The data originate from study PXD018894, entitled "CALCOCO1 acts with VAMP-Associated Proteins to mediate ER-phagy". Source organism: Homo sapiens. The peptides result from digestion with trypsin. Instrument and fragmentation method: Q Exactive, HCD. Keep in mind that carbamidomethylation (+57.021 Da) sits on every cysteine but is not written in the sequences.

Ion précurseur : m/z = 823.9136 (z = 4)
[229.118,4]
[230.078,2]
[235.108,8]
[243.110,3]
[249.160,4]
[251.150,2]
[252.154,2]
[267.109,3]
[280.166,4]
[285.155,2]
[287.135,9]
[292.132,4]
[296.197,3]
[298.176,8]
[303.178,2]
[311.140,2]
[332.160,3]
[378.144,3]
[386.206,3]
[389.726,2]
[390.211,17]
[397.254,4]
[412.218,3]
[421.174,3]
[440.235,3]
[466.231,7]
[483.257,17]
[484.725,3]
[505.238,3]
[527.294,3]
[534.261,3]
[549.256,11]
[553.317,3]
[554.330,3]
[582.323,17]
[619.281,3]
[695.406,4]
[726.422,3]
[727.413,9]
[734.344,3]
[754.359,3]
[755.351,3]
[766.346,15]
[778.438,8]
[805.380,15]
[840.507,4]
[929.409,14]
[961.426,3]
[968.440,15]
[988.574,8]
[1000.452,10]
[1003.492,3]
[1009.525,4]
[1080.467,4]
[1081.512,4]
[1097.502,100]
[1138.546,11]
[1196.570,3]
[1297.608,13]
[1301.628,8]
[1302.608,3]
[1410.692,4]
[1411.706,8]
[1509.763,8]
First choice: M[+31.9898]KEIAEAYLGYPVTNAVITVPAYFNDSQR
Reliability: fairly confident, 85%
Not ruled out: nothing close
Modifications: dioxidation on M1
Theoretical neutral mass: 3291.6122 Da
Error: +4.0 ppm
Cleavages seen: 21 of 28
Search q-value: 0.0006
Protein: Heat shock 70 kDa protein 1A (HSPA1A, P0DMV8)
Protein positions: 127-155
Protein's organism: Homo sapiens
Neutral mass: 3291.625 Da
Order not fixed by the main ion series: M1-K2, A5-E6, P12-A16, Q28-R29
Interpreted peaks:
1097.502,y9
483.257,int. PVTNA
582.323,int. PVTNAV
390.211,y3
766.346,y6
968.440,b8
805.380,b7
929.409,y7
1297.608,y11
1138.546,b10
549.256,y9^2+
1000.452,y8
287.135,int. TNA
1509.763,y13
235.108,int. AY
1301.628,b11
298.176,int. PVT
1081.512,b9
1410.692,y12
1080.467,y9-17
280.166,int. PVT-18
292.132,b2
534.261,b4
505.238,y4
734.344,b6
412.218,int. PVTN
1196.570,y10
619.281,y5
421.174,b3
386.206,int. VTNA
484.725,b8^2+
332.160,int. PAY
285.155,int. NAV
311.140,int. YF
303.178,y2
230.078,int. ND